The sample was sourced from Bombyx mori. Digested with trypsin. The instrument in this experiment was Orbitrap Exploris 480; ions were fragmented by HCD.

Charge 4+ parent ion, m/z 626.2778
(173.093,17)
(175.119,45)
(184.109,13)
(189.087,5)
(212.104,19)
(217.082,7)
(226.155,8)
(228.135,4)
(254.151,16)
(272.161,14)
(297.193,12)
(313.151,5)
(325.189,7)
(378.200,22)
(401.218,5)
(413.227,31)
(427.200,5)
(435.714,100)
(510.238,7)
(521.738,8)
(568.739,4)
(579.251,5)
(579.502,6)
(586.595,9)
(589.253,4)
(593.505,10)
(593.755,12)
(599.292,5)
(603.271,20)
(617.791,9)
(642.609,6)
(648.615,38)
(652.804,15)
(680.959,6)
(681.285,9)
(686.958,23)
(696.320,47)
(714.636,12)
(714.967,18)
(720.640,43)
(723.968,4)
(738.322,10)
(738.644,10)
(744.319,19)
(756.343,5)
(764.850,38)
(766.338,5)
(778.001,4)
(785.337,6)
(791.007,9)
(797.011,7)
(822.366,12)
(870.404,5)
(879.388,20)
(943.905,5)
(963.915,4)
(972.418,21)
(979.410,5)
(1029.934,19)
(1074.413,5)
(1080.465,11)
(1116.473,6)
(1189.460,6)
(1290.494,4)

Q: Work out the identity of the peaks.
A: 175.119 y1+ +R, 413.227 y3+ +TH, 599.292 y5+ +AD, 378.200 y6++ +R, 435.714 y7++ +D, 521.738 y9++ +GD, 603.271 y10++ +Y, 652.804 y11++ +V, 696.320 y12++ +S, 764.850 y13++ +H, 510.238 y13+++, 822.366 y14++ +D, 879.388 y15++ +N, 586.595 y15+++, 943.905 y16++ +E, 972.418 y17++ +G, 648.615 y17+++, 1029.934 y18++ +D, 686.958 y18+++, 1080.465 y19++ +T, 720.640 y19+++, 744.319 y20+++ +A, 778.001 y21+++ +T, 797.011 y22+++ +G, 272.161 b3+ +LGT, 427.200 y7-NH3++, 756.343 y13-NH3++, 254.151 b3-H2O+, 325.189 b4-H2O+, 979.410 b19-NH3++, 173.093 int TA, 189.087 int TD-CO, 217.082 int TD

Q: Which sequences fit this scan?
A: LGTATDGENDHSVYGDDRADTHR [99%]

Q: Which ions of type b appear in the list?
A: b3.

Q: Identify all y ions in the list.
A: y1, y3, y5, y6, y7, y9, y10, y11, y12, y13, y14, y15, y16, y17, y18, y19, y20, y21 and y22.

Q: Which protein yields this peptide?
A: 30K protein 8 (100146102, H9J4M4), residues 177 to 199.